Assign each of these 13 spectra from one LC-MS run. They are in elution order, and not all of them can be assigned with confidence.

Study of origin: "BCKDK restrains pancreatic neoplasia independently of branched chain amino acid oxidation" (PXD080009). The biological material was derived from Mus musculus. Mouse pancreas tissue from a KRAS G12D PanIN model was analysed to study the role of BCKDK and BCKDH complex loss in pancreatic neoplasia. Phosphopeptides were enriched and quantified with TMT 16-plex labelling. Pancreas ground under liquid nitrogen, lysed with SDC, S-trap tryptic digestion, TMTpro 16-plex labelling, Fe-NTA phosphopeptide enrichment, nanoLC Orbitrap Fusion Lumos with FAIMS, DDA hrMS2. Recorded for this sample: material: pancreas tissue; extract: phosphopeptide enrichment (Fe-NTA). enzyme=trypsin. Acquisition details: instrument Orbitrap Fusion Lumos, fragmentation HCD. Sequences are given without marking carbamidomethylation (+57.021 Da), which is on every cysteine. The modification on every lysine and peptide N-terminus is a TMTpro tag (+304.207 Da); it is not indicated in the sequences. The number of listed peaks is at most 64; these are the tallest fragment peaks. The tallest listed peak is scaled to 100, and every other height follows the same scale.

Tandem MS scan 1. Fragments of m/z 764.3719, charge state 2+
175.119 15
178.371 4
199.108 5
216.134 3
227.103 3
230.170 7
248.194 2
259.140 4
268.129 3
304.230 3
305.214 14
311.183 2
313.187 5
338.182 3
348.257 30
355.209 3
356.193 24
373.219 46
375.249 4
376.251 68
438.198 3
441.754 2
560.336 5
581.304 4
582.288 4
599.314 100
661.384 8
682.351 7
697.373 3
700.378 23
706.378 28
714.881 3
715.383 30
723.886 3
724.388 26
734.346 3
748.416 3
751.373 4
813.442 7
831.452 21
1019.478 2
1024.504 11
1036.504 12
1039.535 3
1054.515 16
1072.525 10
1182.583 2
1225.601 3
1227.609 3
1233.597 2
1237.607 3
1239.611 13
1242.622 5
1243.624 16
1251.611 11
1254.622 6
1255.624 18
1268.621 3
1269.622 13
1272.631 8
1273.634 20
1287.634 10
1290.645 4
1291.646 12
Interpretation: APSTST[Phospho]PEPTR, probability 99%
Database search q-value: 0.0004
Source protein: Protein enabled homolog (Enah, Q03173)
Location: 716-726
Stretches of unproven order: P2-S3, P7-E8, P9-T10
Explained peaks: 175.119 y1, 199.108 internal PT, 227.103 internal PE, 259.140 y2-NH3, 305.214 intact tag, 348.257 a1, 355.209 y3-H2O, 356.193 y3-NH3, 373.219 y3, 376.251 b1, 560.336 b3, 581.304 y5-H2O, 582.288 y5-NH3, 599.314 y5, 661.384 b4, 682.351 y6-H3PO4, 715.383 prec-H3PO4++, 748.416 b5, 831.452 b6-H3PO4, 1054.515 y10-H3PO4

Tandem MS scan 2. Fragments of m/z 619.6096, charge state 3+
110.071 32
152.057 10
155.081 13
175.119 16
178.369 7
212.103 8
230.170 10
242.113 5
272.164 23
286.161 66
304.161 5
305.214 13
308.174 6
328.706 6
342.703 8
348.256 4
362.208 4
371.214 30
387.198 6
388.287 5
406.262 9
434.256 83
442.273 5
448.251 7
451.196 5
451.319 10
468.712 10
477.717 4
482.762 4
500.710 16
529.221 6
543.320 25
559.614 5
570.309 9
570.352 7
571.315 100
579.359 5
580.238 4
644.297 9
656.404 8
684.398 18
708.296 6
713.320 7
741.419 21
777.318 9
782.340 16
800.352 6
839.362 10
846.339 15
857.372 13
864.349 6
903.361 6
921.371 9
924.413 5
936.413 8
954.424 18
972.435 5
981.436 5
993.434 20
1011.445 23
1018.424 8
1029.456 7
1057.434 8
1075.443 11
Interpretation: EHLGPGS[Phospho]SQEM[Oxidation]ER, probability 50% or EHLGPGSS[Phospho]QEM[Oxidation]ER, probability 45%
Source protein: Secretogranin-2 (Scg2, Q03517)
Location: 549-561
Explained peaks (top candidate): 110.071 imm. H, 155.081 internal GP, 175.119 y1, 212.103 internal GPG, 286.161 b2++, 304.161 y2, 305.214 intact tag, 308.174 internal HLG, 342.703 b3++, 362.208 b4-H2O++, 371.214 b4++, 387.198 y3-CH4SO, 406.262 a1, 434.256 b1, 448.251 b6++, 451.196 y3, 482.762 b7-H3PO4++, 543.320 a2, 571.315 b2, 580.238 y4, 644.297 y5-CH4SO, 656.404 a3, 684.398 b3, 708.296 y5, 741.419 b4, 777.318 y6-H2O, 864.349 y7-H3PO4, 921.371 y8-H3PO4, 1018.424 y9-H3PO4, 1075.443 y10-H3PO4

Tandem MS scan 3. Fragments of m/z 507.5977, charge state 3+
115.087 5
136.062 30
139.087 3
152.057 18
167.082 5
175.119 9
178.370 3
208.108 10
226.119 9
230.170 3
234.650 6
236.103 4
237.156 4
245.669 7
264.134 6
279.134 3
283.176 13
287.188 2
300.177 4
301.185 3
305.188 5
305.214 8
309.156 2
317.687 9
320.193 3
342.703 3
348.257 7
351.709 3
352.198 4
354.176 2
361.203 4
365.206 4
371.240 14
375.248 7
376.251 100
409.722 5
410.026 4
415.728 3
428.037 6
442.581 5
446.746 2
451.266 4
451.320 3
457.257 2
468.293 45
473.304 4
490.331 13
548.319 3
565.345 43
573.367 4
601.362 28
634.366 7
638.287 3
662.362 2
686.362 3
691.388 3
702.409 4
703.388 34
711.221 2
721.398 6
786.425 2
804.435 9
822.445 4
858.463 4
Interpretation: APQTSS[Phospho]PPPVR, probability 98%
Source protein: Serine/arginine repetitive matrix protein 1 (Srrm1, Q52KI8)
Location: 709-719
Stretches of unproven order: S5-S6, P9-V10
Explained peaks: 175.119 y1, 226.119 internal PQ, 234.650 y4++, 283.176 y5++, 305.214 intact tag, 317.687 y6-H3PO4++, 348.257 a1, 361.203 y7-H3PO4++, 371.240 y3, 376.251 b1, 451.266 y4-NH3, 468.293 y4, 473.304 b2, 548.319 y5-NH3, 565.345 y5, 573.367 a3, 601.362 b3, 634.366 y6-H3PO4, 702.409 b4, 721.398 y7-H3PO4, 822.445 y8-H3PO4, 858.463 b6-H3PO4

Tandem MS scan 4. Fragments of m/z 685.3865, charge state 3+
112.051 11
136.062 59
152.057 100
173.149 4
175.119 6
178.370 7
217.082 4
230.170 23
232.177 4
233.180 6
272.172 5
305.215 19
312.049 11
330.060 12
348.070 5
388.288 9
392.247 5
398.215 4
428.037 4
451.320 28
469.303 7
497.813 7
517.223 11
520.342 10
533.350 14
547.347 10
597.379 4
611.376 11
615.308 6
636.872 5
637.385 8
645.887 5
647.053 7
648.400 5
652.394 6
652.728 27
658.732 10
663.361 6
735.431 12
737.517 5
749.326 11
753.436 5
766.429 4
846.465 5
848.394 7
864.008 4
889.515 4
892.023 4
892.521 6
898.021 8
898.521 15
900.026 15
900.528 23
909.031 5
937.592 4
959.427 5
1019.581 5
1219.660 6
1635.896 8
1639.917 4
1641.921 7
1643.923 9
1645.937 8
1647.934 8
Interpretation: KAEGVQSQS[Phospho]K, probability 70% or KAEGVQS[Phospho]QSK, probability 30%
Source protein: Ribosome-binding protein 1 (Rrbp1, Q99PL5)
Location: 702-711
Explained peaks (top candidate): 305.215 intact tag, 451.320 y1, 469.303 b3++, 497.813 b4++, 520.342 y2-H3PO4, 547.347 b5++, 611.376 b6++, 645.887 b7-H2O++, 648.400 y3-H3PO4, 652.728 prec-H3PO4+++, 735.431 y4-H3PO4, 737.517 b1, 753.436 b9-H3PO4++, 937.592 b3, 1019.581 y7-H3PO4, 1219.660 y9-H3PO4

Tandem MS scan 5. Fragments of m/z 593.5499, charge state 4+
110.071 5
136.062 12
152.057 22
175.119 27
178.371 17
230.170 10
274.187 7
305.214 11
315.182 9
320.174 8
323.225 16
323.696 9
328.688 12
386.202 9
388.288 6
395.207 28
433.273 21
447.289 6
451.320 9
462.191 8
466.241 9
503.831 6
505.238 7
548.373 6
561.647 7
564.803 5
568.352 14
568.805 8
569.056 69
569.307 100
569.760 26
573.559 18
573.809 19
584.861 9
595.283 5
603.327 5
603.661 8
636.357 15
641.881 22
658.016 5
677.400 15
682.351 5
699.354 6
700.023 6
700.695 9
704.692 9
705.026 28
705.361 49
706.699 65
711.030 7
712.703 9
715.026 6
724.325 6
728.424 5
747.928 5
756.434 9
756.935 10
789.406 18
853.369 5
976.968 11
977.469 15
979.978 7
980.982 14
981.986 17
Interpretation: S[Phospho]KSIEEREEEYQR, probability 60% or SKS[Phospho]IEEREEEYQR, probability 35%
Explained peaks (top candidate): 175.119 y1, 305.214 intact tag, 447.289 b3-H3PO4++, 466.241 y3, 503.831 b4-H3PO4++, 505.238 y7++, 568.352 b5-H3PO4++, 569.056 prec-H3PO4++++, 569.307 prec-H3PO4++++ isotope, 569.760 y8++, 595.283 y4, 724.325 y5, 853.369 y6

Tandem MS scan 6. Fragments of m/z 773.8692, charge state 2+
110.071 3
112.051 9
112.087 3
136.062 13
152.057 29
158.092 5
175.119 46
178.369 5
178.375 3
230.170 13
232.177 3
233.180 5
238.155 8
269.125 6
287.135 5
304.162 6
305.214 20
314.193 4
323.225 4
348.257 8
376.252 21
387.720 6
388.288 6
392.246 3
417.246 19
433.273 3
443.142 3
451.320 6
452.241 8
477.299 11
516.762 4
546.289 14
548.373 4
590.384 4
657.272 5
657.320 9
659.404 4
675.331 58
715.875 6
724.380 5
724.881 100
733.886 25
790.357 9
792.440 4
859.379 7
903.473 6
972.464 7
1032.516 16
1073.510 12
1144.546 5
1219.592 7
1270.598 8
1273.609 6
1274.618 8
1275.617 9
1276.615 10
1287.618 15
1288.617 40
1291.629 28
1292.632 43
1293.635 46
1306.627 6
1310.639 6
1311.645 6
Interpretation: ATIS[Phospho]DEEIER, probability 99%
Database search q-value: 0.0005
Source protein: Charged multivesicular body protein 2b (Chmp2b, Q8BJF9)
Location: 196-205
Stretches of unproven order: none
Explained peaks: 112.087 imm. R-NH3, 158.092 y1-NH3, 175.119 y1, 287.135 y2-NH3, 304.162 y2, 305.214 intact tag, 348.257 a1, 376.252 b1, 417.246 y3, 477.299 b2, 546.289 y4, 590.384 b3, 657.320 y5-H2O, 659.404 b4-H3PO4, 675.331 y5, 724.881 prec-H3PO4++, 790.357 y6, 859.379 y7-H3PO4, 903.473 b6-H3PO4, 972.464 y8-H3PO4, 1032.516 b7-H3PO4, 1073.510 y9-H3PO4

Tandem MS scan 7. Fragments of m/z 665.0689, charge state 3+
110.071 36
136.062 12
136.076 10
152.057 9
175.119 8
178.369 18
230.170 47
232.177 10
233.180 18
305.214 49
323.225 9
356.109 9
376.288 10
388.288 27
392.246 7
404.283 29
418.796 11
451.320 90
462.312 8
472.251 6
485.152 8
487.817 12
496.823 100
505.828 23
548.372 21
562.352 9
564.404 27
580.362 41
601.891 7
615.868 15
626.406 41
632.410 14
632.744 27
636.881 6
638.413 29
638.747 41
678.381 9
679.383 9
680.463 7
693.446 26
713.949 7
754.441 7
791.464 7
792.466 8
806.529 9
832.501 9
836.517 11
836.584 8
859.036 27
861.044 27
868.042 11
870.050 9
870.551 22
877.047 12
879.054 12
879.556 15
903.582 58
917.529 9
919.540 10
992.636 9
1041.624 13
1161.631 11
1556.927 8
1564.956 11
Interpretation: VKSS[Phospho]PLIEK, probability 98%
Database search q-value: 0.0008
Source protein: CapZ-interacting protein (Rcsd1, Q3UZA1)
Location: 80-88
Stretches of unproven order: none
Explained peaks: 305.214 intact tag, 376.288 a1, 404.283 b1, 418.796 b2++, 451.320 y1, 462.312 b3++, 496.823 b4-H3PO4++, 562.352 y2-H2O, 580.362 y2, 601.891 b6-H3PO4++, 632.410 prec-H3PO4+++, 632.744 prec-H3PO4+++ isotope, 693.446 y3, 806.529 y4, 836.584 b2, 903.582 y5, 992.636 b4-H3PO4

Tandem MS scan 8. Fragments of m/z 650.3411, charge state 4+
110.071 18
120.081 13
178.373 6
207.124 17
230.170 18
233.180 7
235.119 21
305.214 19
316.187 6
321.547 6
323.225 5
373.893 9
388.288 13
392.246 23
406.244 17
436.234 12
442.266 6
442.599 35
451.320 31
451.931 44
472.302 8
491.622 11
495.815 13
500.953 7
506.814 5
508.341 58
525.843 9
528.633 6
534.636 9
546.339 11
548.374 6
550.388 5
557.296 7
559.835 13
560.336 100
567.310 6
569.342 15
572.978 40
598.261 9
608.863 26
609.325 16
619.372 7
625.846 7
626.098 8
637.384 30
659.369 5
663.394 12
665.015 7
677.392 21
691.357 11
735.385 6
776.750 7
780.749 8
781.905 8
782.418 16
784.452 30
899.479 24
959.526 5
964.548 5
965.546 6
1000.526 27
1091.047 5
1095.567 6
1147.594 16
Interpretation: SPS[Phospho]KEPHFTDFEGK, probability 85% or S[Phospho]PSKEPHFTDFEGK, probability 10%
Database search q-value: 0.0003
Source protein: Sodium-coupled neutral amino acid transporter 3 (Slc38a3, Q9DCP2)
Location: 51-64
Stretches of unproven order: P2-E5, P6-H7
Explained peaks (top candidate): 110.071 imm. H, 120.081 imm. F, 207.124 internal PH-CO, 235.119 internal PH, 305.214 intact tag, 392.246 b1, 451.320 y1, 495.815 b4-H3PO4++, 508.341 y2, 560.336 b5-H3PO4++, 598.261 internal PHFTD, 608.863 b6-H3PO4++, 609.325 b5++, 619.372 y3-H2O, 625.846 prec-H3PO4++++, 626.098 prec-H3PO4++++ isotope, 637.384 y3, 677.392 b7-H3PO4++, 691.357 y9++, 784.452 y4, 899.479 y5, 1000.526 y6, 1147.594 y7

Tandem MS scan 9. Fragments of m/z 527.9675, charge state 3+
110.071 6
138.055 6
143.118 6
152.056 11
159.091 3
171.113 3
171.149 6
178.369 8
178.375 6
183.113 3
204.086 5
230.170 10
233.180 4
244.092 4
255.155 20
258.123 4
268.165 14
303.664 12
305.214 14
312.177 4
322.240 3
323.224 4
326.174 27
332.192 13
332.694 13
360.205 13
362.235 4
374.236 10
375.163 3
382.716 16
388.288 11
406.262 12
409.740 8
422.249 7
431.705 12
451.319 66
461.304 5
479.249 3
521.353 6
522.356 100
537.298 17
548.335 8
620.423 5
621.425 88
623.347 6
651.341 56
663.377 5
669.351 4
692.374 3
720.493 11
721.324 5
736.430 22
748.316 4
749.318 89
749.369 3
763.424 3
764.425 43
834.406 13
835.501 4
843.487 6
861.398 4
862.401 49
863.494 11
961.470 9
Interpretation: S[Phospho]YNLVVAK, probability 99%
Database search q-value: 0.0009
Source protein: Band 4.1-like protein 2 (Epb41l2, O70318)
Location: 86-93
Stretches of unproven order: S1-N3
Explained peaks: 143.118 internal VA-CO, 171.113 internal VA, 305.214 intact tag, 451.319 y1, 522.356 y2, 537.298 b2-H3PO4, 621.425 y3, 651.341 b3-H3PO4, 720.493 y4, 721.324 a3, 749.318 b3, 764.425 b4-H3PO4, 834.406 a4, 862.401 b4, 863.494 b5-H3PO4, 961.470 b5

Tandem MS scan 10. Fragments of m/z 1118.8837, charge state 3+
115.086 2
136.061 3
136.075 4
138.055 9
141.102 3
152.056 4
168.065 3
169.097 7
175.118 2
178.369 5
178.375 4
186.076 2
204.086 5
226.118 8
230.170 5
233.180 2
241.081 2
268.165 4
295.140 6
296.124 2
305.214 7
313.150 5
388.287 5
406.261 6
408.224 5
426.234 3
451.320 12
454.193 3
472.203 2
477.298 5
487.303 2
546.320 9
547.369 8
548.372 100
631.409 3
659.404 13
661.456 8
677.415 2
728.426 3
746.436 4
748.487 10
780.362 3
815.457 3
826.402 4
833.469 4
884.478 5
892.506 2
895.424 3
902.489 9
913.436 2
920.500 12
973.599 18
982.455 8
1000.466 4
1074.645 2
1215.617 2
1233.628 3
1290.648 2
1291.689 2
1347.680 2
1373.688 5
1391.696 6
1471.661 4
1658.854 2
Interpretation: TAS[Phospho]ISSSPSEGTPAVGSYGCTPQSLPK, probability 80% or TASIS[Phospho]SSPSEGTPAVGSYGCTPQSLPK, probability 15%
Source protein: La-related protein 1 (Larp1, Q6ZQ58)
Location: 822-848
Explained peaks (top candidate): 136.075 imm. Y, 141.102 internal PA-CO, 169.097 internal PA, 226.118 internal PQ, 268.165 internal PAV, 295.140 internal PQS-H2O, 305.214 intact tag, 313.150 internal PQS, 406.261 b1, 426.234 internal PQSL, 451.320 y1, 472.203 internal PSEGT, 477.298 b2, 487.303 y6++, 546.320 b3-H3PO4, 548.372 y2, 659.404 b4-H3PO4, 661.456 y3, 746.436 b5-H3PO4, 748.487 y4, 826.402 b5-H2O, 833.469 b6-H3PO4, 913.436 b6-H2O, 920.500 b7-H3PO4, 973.599 y6, 1000.466 b7-H2O, 1074.645 y7, 1233.628 b10-H3PO4, 1290.648 b11-H3PO4, 1291.689 y9, 1391.696 b12-H3PO4, 1471.661 b12-H2O, 1658.854 b15-H3PO4

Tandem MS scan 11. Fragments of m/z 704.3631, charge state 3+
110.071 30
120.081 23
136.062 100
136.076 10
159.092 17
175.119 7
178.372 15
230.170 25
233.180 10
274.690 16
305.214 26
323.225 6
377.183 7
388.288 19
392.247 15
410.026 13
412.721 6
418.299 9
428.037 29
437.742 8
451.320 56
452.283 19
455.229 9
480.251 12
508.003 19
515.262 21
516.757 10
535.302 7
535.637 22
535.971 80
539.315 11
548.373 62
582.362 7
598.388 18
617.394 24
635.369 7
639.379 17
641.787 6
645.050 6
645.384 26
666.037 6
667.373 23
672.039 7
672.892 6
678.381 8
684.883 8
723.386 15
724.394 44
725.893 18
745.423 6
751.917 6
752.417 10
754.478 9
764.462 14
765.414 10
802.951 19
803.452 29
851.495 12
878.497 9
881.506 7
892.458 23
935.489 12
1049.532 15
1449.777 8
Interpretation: FSQGPNNISFS[Phospho]PK, probability 98%
Source protein: Protein mono-ADP-ribosyltransferase PARP4 (Parp4, E9PYK3)
Location: 1673-1685
Stretches of unproven order: P5-N6, I8-S11
Explained peaks: 120.081 imm. F, 274.690 y2++, 305.214 intact tag, 451.320 y1, 452.283 b1, 539.315 b2, 548.373 y2, 617.394 y3-H3PO4, 639.379 a3, 667.373 b3, 724.394 b4, 764.462 y4-H3PO4, 851.495 y5-H3PO4, 935.489 b6, 1049.532 b7

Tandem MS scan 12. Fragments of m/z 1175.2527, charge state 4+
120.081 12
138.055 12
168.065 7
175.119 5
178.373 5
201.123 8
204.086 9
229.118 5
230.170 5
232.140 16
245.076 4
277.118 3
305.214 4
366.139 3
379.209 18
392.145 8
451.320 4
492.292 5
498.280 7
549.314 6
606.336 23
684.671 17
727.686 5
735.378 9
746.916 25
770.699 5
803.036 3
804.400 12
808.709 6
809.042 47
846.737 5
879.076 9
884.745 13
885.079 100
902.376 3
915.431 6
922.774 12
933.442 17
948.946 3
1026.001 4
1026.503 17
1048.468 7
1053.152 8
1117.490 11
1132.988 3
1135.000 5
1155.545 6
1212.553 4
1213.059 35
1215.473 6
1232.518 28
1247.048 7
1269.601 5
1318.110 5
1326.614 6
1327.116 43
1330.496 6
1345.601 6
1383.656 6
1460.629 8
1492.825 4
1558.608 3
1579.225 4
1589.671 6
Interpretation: EEEKRPDGEEEDEEDIDLFEDIDS[Phospho]DES[Phospho]EGGLFGR, probability 99%
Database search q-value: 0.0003
Source protein: U3 small nucleolar ribonucleoprotein protein MPP10 (Mphosph10, Q810V0)
Location: 221-254
Stretches of unproven order: E1-D7, G8-D12, F19-D21, I22-E26
Explained peaks: 120.081 imm. F, 175.119 y1, 201.123 internal DI-CO, 229.118 internal DI, 232.140 y2, 245.076 internal ED, 277.118 internal FE, 305.214 intact tag, 379.209 y3, 392.145 internal FED, 492.292 y4, 498.280 b7+++, 549.314 y5, 606.336 y6, 684.671 b12+++, 727.686 b13+++, 735.378 y7, 746.916 b7++, 770.699 b14+++, 804.400 y8-H3PO4, 809.042 b15+++, 846.737 b16+++, 885.079 b17+++, 902.376 y8, 922.774 b18+++, 933.442 y9-H3PO4, 1026.503 b12++, 1048.468 y10-H3PO4, 1053.152 b21+++, 1155.545 b14++, 1213.059 b15++, 1215.473 y11-H3PO4, 1269.601 b16++, 1318.110 b17-H2O++, 1327.116 b17++, 1330.496 y12-H3PO4, 1383.656 b18++, 1492.825 b7, 1558.608 y14-H3PO4, 1579.225 b21++

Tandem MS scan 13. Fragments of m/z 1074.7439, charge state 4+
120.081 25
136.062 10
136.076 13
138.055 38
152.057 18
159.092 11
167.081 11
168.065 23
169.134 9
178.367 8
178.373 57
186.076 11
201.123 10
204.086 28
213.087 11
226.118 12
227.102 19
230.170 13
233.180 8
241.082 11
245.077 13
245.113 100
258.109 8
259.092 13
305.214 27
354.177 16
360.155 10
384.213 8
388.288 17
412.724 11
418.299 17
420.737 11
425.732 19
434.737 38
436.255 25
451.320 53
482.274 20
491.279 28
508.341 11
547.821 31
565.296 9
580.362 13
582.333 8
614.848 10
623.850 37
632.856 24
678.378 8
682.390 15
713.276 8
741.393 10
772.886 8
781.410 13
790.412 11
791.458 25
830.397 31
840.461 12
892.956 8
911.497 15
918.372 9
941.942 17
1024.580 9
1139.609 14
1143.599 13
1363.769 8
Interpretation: MPPHTILS[Phospho]TVPQQMFSDAGSGDDALDGDDDLVIDIPE, probability 65% or MPPHT[Phospho]ILSTVPQQMFSDAGSGDDALDGDDDLVIDIPE, probability 15% or MPPHTILST[Phospho]VPQQMFSDAGSGDDALDGDDDLVIDIPE, probability 10%
Source protein: INO80 complex subunit E (Ino80e, D3Z3H0)
Location: 208-244
Explained peaks (top candidate): 120.081 imm. F, 227.102 y2-H2O, 245.113 y2, 305.214 intact tag, 354.177 internal PQQ, 384.213 b4++, 425.732 b5-H2O++, 434.737 b5++, 436.255 b1, 482.274 b6-H2O++, 491.279 b6++, 547.821 b7++, 582.333 b8-H3PO4++, 632.856 b9-H3PO4++, 682.390 b10-H3PO4++, 1363.769 b10-H3PO4